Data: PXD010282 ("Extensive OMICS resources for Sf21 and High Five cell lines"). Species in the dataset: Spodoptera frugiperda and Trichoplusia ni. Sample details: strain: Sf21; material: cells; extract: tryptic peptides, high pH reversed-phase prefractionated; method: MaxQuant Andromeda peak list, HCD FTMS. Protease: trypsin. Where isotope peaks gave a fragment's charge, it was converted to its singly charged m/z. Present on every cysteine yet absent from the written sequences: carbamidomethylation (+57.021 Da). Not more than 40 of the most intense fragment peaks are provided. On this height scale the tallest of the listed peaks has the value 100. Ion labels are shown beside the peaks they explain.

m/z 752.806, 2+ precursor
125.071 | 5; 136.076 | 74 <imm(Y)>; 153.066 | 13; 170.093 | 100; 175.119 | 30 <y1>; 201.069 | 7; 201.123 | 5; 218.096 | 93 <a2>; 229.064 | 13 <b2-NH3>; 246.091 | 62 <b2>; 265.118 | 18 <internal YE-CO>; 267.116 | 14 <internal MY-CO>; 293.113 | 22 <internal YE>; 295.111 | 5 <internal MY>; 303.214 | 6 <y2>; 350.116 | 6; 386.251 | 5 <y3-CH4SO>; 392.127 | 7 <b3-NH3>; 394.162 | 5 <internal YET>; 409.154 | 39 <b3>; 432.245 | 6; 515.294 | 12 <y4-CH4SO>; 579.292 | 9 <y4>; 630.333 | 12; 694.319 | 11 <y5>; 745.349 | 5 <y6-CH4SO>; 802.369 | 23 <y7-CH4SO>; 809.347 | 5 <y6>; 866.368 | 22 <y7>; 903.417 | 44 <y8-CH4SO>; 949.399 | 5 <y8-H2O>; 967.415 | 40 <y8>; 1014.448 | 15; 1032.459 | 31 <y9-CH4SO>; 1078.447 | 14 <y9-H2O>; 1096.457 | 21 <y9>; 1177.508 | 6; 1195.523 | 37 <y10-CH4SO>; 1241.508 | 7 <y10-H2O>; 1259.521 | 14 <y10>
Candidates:
1. NMYETGDDEM(ox)KR, probability 99%
Modifications: oxidation on M10
Calculated mass: 1503.5970 Da
Explained intensity: 80%
Bond coverage: 9 of 11
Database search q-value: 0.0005
Taxon: Spodoptera frugiperda